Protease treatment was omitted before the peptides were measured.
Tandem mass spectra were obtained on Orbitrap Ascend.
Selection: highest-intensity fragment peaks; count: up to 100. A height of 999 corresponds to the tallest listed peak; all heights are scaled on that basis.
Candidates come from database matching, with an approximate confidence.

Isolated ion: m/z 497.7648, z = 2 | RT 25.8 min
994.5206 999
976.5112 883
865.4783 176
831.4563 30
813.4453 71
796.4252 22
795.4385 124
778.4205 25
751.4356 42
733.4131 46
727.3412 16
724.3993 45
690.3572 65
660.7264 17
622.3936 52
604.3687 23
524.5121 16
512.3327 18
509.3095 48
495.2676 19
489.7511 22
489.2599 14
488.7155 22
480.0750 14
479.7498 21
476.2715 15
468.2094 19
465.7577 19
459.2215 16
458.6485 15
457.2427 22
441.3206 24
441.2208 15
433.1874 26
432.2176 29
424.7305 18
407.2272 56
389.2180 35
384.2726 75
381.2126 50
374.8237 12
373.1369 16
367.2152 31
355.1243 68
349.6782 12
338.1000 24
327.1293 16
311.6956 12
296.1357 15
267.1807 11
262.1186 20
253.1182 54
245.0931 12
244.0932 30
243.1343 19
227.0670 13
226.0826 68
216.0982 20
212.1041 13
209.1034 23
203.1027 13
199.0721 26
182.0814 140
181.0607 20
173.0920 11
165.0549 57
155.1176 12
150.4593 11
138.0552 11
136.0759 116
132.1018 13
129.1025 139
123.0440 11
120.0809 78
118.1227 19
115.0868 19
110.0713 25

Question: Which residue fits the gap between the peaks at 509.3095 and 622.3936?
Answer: gap=113.0841; residue=leucine or isoleucine (L/I); residue mass=113.0841

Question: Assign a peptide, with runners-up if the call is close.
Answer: ENELKKAY
ID confidence: 99%
Runners-up: -

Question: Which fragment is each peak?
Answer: 182.08 = y(1), 253.12 = y(2), 381.21 = y(3), 509.31 = y(4), 622.39 = y(5), 751.44 = y(6), 865.48 = y(7), 244.09 = b(2), 373.14 = b(3), 813.45 = b(7), 407.23 = b(7)++, 367.22 = y(6)-H2O++, 424.73 = y(7)-NH3++, 226.08 = b(2)-H2O, 227.07 = b(2)-NH3, 355.12 = b(3)-H2O, 468.21 = b(4)-H2O, 724.40 = b(6)-H2O, 795.44 = b(7)-H2O, 796.43 = b(7)-NH3, 216.10 = a(2), 994.52 = precursor, 441.32 = int. LKKA, 136.08 = Y immonium

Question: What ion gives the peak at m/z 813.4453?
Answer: That's b(7) at m/z 813.4453, in other words the first 7 residues (ENELKKA), charge 1+.

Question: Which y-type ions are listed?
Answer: y1, y2, y3, y4, y5, y6 and y7.

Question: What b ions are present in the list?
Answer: b2, b3 and b7.

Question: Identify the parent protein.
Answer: DnaJ homolog subfamily A member 2 (DNAJA2, O60884), residues 21 to 28.